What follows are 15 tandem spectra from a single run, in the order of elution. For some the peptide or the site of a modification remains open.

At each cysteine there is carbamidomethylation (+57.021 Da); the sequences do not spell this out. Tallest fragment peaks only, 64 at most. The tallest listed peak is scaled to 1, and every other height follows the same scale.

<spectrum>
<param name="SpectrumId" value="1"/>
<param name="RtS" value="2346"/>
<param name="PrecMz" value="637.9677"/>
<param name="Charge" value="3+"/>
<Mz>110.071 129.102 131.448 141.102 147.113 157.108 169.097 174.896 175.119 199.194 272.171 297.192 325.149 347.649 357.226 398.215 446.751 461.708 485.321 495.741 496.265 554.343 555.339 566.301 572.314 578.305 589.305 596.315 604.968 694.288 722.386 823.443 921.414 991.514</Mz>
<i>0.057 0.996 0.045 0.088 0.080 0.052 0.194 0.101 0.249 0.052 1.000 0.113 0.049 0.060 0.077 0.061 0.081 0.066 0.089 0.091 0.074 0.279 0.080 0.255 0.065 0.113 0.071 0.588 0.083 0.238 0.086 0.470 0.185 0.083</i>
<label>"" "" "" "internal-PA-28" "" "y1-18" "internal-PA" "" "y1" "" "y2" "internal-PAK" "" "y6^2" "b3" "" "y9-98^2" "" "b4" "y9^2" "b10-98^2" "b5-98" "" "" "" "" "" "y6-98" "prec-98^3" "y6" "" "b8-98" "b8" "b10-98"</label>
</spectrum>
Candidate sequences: {"ISRKS[+79.9663]PGDPAKPASS[+79.9663]PR selected as M+1": "90%", "ISRKS[+79.9663]PGDPAKPAS[+79.9663]SPR selected as M+1": "5%"}
The peaks do not settle the modification site.
Modifications: phosphorylation on S5 and phosphorylation on S15 | Formula: C74H129N25O30P2 | Neutral mass: 1910.881 Da (M+1 peak)

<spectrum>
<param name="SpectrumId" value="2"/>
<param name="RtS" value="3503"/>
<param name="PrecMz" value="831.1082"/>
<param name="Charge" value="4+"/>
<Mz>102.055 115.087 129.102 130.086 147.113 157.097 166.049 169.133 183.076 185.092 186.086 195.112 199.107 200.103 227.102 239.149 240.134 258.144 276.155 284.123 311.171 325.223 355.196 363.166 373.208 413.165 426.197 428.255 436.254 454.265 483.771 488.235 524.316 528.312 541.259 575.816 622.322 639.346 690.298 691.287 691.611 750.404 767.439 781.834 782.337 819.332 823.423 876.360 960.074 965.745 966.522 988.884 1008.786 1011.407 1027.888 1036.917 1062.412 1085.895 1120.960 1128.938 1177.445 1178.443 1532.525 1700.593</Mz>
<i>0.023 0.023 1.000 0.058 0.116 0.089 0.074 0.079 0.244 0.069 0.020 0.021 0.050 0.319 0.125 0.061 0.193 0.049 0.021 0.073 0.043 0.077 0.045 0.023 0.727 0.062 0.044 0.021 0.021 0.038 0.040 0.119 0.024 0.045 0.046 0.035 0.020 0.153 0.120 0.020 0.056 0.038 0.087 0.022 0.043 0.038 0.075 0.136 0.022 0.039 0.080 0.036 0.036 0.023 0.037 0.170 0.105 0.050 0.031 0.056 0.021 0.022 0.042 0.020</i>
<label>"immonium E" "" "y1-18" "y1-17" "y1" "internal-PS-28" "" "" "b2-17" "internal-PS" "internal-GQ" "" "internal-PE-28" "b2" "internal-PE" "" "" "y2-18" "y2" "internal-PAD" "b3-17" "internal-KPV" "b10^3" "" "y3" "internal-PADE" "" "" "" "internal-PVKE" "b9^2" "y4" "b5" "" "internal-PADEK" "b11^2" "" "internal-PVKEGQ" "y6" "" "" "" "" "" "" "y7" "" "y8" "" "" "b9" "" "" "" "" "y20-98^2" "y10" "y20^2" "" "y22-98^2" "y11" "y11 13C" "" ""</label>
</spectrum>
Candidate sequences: {"AQKPVKEGQPSPADEKGNDS[+79.9663]DGEGESDDPEK selected as M+1": "85%"}
Modifications: phosphorylation on S20 | Formula: C131H207N38O61P | Neutral mass: 3320.404 Da (M+1 peak)

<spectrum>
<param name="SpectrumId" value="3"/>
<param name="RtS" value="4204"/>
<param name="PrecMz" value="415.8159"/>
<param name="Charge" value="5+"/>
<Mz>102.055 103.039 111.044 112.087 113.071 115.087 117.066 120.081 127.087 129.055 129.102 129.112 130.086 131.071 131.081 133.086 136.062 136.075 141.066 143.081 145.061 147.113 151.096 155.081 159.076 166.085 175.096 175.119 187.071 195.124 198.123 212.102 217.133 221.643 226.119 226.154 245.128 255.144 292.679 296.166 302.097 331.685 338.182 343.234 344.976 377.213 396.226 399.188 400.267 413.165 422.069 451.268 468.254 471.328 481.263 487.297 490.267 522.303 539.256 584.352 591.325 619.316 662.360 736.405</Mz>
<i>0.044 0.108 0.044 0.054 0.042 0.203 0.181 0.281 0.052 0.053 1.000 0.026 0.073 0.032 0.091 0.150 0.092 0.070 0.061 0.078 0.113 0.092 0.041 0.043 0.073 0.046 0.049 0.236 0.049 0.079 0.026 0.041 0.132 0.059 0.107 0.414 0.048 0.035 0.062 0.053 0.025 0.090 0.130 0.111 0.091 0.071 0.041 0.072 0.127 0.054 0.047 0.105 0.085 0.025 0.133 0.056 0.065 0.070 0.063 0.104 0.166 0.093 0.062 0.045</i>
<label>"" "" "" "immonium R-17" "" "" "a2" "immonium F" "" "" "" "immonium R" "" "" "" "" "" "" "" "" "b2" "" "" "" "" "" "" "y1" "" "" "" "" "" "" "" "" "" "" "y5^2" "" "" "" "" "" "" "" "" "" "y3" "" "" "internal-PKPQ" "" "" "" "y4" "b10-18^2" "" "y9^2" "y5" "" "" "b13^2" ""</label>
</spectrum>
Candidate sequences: {"SGPKPFSAPKPQTS[+79.9663]PSPKR selected as M+1": "75%", "SGPKPFSAPKPQT[+79.9663]SPSPKR selected as M+1": "10%"}
The peaks do not settle the modification site.
Neutral mass: 2074.043 Da (M+1 peak)

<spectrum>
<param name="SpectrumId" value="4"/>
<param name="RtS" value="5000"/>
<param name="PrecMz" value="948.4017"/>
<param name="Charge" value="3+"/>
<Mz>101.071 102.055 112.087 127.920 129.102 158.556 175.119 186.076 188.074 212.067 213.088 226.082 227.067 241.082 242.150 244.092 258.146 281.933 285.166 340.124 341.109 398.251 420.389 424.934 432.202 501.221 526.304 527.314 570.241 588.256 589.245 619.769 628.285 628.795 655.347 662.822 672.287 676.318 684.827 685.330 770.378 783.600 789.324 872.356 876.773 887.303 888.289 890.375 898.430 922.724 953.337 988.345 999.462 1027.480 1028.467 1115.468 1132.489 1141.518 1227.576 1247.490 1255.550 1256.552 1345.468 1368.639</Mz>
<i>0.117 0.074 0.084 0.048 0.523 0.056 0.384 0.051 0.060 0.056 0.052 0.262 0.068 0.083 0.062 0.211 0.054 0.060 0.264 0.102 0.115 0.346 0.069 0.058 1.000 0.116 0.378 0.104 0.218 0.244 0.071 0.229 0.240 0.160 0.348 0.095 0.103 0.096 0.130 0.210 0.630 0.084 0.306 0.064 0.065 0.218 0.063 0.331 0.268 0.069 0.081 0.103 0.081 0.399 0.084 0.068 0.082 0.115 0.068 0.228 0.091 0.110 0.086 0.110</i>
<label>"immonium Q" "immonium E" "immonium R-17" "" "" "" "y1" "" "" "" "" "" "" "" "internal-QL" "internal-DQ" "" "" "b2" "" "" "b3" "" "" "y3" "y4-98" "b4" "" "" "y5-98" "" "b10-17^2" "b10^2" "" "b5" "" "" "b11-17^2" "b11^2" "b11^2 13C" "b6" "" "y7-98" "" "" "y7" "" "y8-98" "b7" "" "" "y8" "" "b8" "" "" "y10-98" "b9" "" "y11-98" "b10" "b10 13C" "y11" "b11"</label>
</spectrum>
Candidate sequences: {"RQLQEDQENNLQDNQTSNSS[+79.9663]PCR selected as M+2": "95%"}
Modifications: phosphorylation on S20 | Formula: C106H174N39O49PS | Neutral mass: 2842.183 Da (M+2 peak)

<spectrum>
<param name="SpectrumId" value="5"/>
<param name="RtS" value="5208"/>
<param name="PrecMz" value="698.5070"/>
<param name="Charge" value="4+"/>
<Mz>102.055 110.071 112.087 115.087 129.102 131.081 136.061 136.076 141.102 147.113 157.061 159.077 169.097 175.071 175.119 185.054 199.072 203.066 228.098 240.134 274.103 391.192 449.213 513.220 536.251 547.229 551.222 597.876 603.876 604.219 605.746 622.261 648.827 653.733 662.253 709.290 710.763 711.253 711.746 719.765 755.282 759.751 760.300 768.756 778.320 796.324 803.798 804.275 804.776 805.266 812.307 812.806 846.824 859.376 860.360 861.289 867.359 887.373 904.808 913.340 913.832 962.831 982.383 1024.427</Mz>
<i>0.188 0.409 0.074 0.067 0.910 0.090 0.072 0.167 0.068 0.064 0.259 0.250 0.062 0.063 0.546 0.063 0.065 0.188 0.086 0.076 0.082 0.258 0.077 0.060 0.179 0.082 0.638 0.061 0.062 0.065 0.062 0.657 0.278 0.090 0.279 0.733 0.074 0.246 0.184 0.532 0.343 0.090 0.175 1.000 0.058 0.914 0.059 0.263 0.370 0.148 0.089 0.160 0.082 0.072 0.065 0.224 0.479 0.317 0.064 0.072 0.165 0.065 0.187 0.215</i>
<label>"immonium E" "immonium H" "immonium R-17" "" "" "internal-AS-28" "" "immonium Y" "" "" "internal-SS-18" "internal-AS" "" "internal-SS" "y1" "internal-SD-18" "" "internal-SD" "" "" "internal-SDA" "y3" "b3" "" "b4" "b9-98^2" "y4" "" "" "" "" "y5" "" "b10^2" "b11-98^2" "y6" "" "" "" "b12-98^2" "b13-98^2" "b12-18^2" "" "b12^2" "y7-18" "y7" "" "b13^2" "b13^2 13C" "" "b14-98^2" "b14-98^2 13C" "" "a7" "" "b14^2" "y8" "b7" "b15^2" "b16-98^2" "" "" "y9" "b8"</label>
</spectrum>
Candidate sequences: {"RYESYGMHS[+79.9663]DDDANSDASSACSER selected as M+1": "98%"}
Modifications: phosphorylation on S9 | Formula: C105H157N34O50PS2 | Neutral mass: 2789.999 Da (M+1 peak)

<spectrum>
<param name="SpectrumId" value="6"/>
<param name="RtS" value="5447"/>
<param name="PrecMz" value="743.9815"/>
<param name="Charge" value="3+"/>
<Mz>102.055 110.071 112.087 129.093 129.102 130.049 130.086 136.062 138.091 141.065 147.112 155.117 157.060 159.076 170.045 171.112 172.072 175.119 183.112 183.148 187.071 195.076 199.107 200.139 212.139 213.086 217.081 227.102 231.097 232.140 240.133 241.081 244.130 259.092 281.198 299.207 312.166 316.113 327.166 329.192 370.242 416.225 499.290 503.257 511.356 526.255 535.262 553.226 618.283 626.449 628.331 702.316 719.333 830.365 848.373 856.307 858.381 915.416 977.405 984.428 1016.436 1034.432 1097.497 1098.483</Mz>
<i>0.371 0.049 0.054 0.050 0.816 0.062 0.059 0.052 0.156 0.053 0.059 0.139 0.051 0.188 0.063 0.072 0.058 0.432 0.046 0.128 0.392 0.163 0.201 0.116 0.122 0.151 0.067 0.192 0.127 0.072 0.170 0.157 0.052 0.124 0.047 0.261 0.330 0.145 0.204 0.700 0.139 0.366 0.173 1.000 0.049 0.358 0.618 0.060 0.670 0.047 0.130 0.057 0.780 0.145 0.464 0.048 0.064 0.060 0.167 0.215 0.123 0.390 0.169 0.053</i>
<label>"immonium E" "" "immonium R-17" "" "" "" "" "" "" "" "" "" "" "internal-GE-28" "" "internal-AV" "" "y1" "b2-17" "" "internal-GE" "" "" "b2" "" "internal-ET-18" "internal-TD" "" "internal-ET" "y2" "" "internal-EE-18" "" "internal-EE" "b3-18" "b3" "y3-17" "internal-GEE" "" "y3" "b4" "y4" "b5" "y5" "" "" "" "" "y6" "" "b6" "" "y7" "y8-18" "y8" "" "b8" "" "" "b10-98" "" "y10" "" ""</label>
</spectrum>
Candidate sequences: {"KAVAEEDN[+0.9840]GS[+79.9663]IGEETDSSPGR selected as M+1": "90%"}
Modifications: deamidation on N8 and phosphorylation on S10 | Formula: C85H138N25O43P | Neutral mass: 2228.923 Da (M+1 peak)

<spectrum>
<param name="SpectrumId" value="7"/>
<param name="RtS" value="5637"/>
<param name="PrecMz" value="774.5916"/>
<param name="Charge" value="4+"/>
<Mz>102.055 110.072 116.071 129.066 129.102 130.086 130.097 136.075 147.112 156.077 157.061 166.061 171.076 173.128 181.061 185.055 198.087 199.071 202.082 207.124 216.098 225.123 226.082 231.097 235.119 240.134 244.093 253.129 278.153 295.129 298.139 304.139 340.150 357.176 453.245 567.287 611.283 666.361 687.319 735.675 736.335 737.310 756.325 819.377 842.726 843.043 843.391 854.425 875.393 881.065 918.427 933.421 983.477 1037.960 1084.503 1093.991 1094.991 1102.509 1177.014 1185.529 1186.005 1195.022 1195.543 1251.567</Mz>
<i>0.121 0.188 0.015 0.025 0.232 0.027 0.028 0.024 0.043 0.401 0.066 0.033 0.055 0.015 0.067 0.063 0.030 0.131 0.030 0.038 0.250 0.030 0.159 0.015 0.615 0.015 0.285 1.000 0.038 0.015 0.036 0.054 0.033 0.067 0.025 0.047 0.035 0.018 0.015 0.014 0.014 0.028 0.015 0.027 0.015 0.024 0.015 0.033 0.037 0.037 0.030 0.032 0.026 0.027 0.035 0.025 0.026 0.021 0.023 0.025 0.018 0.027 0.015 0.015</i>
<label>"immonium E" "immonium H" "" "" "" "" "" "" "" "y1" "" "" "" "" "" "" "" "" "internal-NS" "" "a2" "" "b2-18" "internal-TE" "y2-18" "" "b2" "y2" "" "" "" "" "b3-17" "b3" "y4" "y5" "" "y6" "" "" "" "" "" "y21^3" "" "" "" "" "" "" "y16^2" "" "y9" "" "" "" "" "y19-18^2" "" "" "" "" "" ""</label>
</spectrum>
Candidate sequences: {"NELDS[+79.9663]PHEEKQDKENHTESTVNSLPH selected as M+1": "80%", "NELDSPHEEKQDKENHT[+79.9663]ESTVNSLPH selected as M+1": "10%"}
The peaks do not settle the modification site.
Neutral mass: 3094.337 Da (M+1 peak)

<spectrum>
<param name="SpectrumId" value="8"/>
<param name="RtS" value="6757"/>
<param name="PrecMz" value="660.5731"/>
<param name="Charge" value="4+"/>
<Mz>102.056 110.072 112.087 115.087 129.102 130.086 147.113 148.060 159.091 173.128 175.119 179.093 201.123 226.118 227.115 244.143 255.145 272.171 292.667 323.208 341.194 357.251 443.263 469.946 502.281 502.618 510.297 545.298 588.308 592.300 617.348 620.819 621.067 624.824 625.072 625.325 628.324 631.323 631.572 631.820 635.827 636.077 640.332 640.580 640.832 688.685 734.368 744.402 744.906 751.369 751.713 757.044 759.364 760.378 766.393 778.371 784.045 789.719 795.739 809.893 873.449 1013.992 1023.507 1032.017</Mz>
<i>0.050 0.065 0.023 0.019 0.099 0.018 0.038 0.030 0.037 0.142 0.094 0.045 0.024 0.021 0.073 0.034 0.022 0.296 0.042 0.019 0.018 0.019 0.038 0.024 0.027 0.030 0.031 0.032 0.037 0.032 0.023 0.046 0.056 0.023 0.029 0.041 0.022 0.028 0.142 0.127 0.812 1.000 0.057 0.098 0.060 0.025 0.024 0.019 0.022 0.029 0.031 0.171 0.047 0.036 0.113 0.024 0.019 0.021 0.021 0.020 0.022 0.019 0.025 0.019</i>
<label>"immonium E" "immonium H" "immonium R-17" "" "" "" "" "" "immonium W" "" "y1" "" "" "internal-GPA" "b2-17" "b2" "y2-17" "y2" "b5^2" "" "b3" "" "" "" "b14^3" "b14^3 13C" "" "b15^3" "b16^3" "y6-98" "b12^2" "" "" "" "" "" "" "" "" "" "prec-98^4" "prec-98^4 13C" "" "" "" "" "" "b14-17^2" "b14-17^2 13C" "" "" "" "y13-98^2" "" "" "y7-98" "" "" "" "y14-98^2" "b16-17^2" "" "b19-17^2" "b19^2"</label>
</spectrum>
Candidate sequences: {"SRPSRGPALTPIRDEEWGGHS[+79.9663]PR selected as M+1": "99%"}
Modifications: phosphorylation on S21 | Formula: C109H173N38O37P | Neutral mass: 2638.263 Da (M+1 peak)

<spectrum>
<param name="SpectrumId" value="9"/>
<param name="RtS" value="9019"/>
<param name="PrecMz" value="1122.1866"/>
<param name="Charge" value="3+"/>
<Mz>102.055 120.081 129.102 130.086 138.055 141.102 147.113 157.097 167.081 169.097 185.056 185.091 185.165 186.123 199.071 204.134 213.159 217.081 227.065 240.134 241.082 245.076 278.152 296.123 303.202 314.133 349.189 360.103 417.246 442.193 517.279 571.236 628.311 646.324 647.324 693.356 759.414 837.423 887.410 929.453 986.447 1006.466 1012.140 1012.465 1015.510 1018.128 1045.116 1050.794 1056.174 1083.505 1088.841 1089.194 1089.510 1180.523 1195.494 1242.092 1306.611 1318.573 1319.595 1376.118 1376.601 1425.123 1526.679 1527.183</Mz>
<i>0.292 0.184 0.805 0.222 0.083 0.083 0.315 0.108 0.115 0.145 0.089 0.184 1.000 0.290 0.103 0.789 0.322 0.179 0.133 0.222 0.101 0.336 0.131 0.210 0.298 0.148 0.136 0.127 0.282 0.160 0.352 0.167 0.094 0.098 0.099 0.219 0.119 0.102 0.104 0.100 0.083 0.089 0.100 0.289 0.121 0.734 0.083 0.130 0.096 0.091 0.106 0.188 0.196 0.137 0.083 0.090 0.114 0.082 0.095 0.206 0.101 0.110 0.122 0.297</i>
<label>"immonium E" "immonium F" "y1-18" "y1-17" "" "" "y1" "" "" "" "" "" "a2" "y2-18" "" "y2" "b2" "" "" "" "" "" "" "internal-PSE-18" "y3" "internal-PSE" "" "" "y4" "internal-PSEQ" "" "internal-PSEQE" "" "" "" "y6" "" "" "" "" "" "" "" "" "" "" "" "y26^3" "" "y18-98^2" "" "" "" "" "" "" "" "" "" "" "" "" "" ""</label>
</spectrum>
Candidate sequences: {"VLPSEQESTKKPYRIES[+79.9663]DEEEDFENVGK selected as M+2": "80%"}
Neutral mass: 3363.538 Da (M+2 peak)

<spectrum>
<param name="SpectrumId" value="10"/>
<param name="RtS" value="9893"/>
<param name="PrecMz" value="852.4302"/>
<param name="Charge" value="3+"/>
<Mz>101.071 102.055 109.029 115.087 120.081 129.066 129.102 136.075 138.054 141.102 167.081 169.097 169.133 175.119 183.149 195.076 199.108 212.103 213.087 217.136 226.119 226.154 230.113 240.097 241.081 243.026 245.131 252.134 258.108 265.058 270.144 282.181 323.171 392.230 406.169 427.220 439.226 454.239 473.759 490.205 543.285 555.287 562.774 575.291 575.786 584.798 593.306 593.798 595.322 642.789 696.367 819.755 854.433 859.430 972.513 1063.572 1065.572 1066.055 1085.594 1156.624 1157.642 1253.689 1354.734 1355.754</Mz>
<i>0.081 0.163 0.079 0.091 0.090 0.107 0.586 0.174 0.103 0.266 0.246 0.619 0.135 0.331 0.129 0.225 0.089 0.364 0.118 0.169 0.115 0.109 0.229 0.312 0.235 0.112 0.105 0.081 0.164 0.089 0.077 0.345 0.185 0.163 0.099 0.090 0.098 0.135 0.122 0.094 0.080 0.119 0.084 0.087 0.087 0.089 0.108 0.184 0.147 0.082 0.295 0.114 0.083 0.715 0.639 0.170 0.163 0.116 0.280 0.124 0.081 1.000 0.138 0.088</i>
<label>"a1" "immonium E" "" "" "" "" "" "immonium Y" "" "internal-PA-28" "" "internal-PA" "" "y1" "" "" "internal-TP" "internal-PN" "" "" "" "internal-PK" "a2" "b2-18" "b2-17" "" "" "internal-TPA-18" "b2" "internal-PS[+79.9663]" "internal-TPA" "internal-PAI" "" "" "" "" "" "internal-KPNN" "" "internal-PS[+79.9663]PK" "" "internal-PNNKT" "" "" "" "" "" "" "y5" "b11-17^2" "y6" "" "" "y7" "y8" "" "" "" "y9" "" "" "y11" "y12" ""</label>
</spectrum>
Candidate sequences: {"QEPS[+79.9663]PKPNNKTPAILYTYSGLR selected as M+1": "85%"}
Modifications: phosphorylation on S4 | Formula: C111H177N30O37P | Neutral mass: 2554.269 Da (M+1 peak)

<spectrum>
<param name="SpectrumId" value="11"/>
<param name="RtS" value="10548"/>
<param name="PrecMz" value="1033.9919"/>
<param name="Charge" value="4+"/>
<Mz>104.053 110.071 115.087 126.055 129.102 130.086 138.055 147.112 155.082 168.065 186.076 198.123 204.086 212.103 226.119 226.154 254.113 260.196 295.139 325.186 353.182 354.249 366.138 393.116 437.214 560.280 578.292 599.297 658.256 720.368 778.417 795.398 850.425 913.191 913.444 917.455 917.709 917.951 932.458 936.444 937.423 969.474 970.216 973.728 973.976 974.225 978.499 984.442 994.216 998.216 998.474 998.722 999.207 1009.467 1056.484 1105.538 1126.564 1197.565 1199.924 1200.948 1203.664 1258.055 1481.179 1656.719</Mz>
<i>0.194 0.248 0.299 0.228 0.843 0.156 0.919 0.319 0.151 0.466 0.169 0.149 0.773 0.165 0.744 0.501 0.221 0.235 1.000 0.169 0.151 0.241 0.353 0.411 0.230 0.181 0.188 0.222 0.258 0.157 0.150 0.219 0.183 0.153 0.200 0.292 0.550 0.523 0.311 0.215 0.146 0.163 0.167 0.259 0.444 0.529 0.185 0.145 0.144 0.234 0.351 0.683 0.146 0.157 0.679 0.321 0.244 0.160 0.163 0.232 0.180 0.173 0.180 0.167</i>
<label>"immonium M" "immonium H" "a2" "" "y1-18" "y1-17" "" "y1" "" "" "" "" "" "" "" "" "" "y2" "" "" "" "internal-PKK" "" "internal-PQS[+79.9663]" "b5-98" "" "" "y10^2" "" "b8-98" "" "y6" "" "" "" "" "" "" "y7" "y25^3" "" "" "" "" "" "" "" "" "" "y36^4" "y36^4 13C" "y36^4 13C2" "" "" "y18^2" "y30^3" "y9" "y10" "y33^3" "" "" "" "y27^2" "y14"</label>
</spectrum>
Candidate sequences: {"AAPQS[+79.9663]PSVPKKPGPPVLSSDPNMLSNEEAGHHFEQMLK selected as M+1": "55%", "AAPQS[+79.9663]PSVPKKPGPPVLSSDPN[+0.9840]MLSNEEAGHHFEQMLK": "20%"}
The extra dalton could be deamidation or an isotope peak.
Neutral mass: 4131.938 Da (M+1 peak)

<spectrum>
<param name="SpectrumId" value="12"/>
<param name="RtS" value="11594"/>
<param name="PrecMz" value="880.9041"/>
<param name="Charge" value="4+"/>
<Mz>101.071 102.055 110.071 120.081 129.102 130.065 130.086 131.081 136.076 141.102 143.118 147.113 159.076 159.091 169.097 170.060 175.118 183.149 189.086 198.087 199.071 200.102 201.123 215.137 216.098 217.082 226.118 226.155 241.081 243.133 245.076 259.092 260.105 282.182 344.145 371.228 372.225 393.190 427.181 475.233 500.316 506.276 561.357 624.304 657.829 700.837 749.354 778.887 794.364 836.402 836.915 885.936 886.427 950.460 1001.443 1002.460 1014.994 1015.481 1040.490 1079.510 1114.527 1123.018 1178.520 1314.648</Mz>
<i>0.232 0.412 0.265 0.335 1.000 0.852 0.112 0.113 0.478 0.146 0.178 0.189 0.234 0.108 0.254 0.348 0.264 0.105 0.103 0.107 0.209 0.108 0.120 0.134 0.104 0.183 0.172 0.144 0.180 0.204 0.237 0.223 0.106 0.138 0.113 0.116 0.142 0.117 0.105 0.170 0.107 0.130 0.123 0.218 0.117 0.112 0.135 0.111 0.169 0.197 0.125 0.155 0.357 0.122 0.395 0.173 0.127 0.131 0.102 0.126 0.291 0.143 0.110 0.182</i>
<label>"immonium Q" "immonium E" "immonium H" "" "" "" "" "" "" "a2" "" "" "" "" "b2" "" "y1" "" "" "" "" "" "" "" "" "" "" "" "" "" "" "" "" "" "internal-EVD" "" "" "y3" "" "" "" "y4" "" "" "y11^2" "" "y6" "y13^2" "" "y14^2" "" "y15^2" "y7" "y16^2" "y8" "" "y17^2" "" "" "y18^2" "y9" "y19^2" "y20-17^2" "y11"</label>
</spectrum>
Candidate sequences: {"APKS[+79.9663]PDALESAQSEEEVDELSLIDHNEIMSR selected as M+1": "80%", "APKSPDALES[+79.9663]AQSEEEVDELSLIDHNEIMSR selected as M+1": "20%"}
The peaks do not settle the modification site.
Neutral mass: 3519.587 Da (M+1 peak)

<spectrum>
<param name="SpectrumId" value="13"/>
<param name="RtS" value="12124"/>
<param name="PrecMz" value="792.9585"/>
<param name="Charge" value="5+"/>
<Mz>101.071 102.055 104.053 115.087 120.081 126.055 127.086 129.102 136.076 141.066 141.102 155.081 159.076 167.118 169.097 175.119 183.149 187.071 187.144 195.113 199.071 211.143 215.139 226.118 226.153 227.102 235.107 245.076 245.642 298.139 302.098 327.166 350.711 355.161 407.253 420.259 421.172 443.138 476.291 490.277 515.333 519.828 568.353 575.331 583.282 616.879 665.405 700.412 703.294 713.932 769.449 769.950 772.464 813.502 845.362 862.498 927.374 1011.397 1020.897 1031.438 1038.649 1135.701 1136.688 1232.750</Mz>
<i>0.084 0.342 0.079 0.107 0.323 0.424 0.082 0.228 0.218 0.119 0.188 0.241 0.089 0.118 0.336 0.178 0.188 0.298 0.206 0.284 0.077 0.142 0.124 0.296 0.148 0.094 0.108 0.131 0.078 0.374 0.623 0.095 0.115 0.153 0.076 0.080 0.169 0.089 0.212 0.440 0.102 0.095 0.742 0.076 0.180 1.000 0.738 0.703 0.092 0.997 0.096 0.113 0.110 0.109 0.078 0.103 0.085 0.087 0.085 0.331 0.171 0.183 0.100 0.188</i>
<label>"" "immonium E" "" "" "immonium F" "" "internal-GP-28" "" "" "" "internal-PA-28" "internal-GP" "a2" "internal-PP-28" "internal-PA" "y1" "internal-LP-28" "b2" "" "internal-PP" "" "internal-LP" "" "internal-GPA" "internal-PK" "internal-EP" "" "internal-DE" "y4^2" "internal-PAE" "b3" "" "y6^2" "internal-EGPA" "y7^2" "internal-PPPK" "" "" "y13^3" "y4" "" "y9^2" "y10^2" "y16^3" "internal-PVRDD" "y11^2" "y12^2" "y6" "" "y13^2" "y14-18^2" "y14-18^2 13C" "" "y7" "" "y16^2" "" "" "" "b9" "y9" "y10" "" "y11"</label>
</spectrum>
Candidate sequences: {"ADDFPVRDDPS[+79.9663]DVT[+79.9663]DEDEGPAEPPPPPKLPLPAFR selected as M+2": "90%"}
Modifications: phosphorylation on S11 and phosphorylation on T14 | Formula: C169H254N42O64P2 | Neutral mass: 3959.756 Da (M+2 peak)

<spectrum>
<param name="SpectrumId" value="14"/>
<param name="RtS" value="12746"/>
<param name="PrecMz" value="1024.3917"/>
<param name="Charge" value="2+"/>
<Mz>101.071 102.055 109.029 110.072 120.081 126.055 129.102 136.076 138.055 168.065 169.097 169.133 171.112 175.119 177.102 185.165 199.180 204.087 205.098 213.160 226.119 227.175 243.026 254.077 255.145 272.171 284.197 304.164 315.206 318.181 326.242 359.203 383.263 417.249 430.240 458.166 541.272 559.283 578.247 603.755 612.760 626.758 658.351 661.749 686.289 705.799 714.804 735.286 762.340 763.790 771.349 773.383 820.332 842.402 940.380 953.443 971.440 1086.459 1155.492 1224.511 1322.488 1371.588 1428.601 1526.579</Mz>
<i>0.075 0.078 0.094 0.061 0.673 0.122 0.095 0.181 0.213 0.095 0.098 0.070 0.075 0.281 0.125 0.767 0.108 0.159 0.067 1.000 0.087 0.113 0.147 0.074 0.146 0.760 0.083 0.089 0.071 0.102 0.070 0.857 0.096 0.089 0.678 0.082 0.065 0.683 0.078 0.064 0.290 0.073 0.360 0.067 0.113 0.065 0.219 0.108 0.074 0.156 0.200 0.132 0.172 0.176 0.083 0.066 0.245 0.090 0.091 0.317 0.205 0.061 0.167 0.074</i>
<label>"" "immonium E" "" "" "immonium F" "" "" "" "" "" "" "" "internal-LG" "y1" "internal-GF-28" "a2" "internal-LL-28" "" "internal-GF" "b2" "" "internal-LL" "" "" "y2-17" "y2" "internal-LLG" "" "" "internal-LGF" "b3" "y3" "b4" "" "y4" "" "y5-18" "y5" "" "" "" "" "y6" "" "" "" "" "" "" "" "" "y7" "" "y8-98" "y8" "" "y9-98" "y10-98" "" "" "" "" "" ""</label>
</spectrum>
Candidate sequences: {"VLLGFS[+79.9663]S[+79.9663]DES[+79.9663]DVEASPR": "95%"}
Modifications: phosphorylation on S6, phosphorylation on S7 and phosphorylation on S10 | Formula: C77H125N20O39P3 | Error: +3.1 ppm | Neutral mass: 2046.769 Da

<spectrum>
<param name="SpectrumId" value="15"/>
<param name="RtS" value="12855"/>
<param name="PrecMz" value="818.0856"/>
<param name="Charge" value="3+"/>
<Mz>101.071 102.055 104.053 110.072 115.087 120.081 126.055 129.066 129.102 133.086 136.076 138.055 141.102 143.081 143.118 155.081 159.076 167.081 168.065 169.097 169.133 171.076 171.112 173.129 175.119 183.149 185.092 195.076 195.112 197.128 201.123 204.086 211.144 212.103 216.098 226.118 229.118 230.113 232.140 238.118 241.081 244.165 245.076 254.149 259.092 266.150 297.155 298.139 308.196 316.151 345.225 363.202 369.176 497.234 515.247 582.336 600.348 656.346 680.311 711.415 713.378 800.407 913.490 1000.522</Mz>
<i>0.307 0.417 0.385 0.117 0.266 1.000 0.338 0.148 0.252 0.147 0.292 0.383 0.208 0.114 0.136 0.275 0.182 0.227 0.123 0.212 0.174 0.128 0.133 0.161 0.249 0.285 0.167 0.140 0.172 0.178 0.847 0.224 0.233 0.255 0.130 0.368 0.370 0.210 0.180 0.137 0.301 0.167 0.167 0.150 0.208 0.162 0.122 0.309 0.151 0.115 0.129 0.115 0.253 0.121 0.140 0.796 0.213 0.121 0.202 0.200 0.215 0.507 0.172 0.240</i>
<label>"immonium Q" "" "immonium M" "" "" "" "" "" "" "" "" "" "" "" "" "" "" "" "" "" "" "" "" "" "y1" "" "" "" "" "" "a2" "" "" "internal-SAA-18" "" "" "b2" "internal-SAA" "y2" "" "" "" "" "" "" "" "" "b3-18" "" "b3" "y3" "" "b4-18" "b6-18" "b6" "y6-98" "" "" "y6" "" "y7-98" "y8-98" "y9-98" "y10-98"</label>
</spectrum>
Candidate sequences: {"DLSAAGIGLLAAATQSLSMPAS[+79.9663]LGR selected as M+1": "90%"}
Modifications: phosphorylation on S22 | Formula: C101H176N29O37PS | Neutral mass: 2451.235 Da (M+1 peak)

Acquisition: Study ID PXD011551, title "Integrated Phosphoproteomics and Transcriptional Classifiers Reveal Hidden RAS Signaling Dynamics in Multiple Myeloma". Sampled organism(s): Homo sapiens. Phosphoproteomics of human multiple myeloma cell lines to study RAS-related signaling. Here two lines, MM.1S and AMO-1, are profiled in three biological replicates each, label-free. Sample details: health: multiple myeloma; strain: AMO-1; extract: phosphopeptide enrichment (Fe3+-IMAC). Digestion enzyme: trypsin. MS2 spectra: HCD, acquired on Q Exactive Plus.